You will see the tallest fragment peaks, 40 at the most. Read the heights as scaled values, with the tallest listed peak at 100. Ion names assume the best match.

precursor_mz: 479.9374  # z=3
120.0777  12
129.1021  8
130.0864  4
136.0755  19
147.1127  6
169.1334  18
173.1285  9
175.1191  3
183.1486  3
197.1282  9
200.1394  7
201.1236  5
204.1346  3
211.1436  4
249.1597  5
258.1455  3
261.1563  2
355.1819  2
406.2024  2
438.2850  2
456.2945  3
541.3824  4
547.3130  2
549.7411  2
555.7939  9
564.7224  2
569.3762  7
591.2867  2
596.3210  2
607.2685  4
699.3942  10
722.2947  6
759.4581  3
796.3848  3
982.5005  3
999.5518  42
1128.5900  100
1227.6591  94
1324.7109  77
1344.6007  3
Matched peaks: y1 +R = 175.1191, y6 = 699.3942, y9 +GSR = 999.5518, y10 +E = 1128.5900, y11 +V = 1227.6591, y12 +P = 1324.7109, b2 +LP = 211.1436, y10-H2O++ = 555.7939, a2 = 183.1486, internal PV-CO = 169.1334, internal PV = 197.1282
Sequences that fit:
* LPVEGSRPWAVAR	98%
Modifications: none
Formula: C65H104N20O17
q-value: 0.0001
Measured neutral mass: 1436.790 Da
Residues the ladder does not order: G5-R7, P8-A12

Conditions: Proteins were digested with trypsin. Instrument: Q Exactive.